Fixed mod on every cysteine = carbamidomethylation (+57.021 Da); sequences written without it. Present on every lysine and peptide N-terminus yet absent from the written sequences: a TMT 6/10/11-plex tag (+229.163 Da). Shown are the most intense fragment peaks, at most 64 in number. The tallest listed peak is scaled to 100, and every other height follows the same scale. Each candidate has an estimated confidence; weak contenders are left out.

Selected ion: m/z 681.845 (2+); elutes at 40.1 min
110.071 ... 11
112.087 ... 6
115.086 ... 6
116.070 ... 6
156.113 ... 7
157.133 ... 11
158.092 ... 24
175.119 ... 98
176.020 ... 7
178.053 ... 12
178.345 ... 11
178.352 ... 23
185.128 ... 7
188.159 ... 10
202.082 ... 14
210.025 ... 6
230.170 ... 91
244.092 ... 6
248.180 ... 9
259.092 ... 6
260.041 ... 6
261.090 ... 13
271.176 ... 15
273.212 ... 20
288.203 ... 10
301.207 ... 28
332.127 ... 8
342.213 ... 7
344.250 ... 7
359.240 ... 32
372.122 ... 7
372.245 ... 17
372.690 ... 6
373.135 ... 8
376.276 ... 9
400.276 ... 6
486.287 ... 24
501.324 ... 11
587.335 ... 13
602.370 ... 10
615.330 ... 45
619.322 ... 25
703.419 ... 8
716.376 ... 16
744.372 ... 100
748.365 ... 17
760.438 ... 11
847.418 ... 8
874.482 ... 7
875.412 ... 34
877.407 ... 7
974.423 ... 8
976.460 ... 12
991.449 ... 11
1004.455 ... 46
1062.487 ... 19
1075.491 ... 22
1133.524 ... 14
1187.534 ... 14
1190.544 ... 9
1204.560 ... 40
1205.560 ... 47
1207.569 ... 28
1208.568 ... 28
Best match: AANEEMEALR [very strong, 99%]
Elemental formula: C53[13C]4H96N15[15N]O20S; Monoisotopic mass: 1361.6812 Da; Intensity explained: 68%; Protein: Disks large homolog 5 (DLG5, Q8TDM6); Position in protein: 469-478; Taxon: Homo sapiens; Neutral mass: 1361.675 Da; Order not shown by the fragments: none
Matched peaks:
175.119,y1+
288.203,y2+
359.240,y3+
619.322,y5+
748.365,y6+
877.407,y7+
991.449,y8+
1062.487,y9+
301.207,b1+
372.245,b2+
486.287,b3+
615.330,b4+
744.372,b5+
875.412,b6+
1004.455,b7+
1075.491,b8+
158.092,y1-NH3+
271.176,y2-NH3+
342.213,y3-NH3+
974.423,y8-NH3+
273.212,a1+
344.250,a2+
587.335,a4+
716.376,a5+
847.418,a6+
976.460,a7+
157.133,internal AL-CO
185.128,internal AL
244.092,internal NE
259.092,internal EE
261.090,internal EM
332.127,internal MEA
373.135,internal NEE
112.087,immonium R-NH3
230.170,intact tag

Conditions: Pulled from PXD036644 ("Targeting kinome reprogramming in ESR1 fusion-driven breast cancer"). The study covers Homo sapiens and Mus musculus. Experimental condition: material: patient-derived xenograft tumor; clinical group: ER-positive breast cancer; fraction: 05. The digestion used trypsin. Spectra were recorded on LTQ Orbitrap using HCD fragmentation.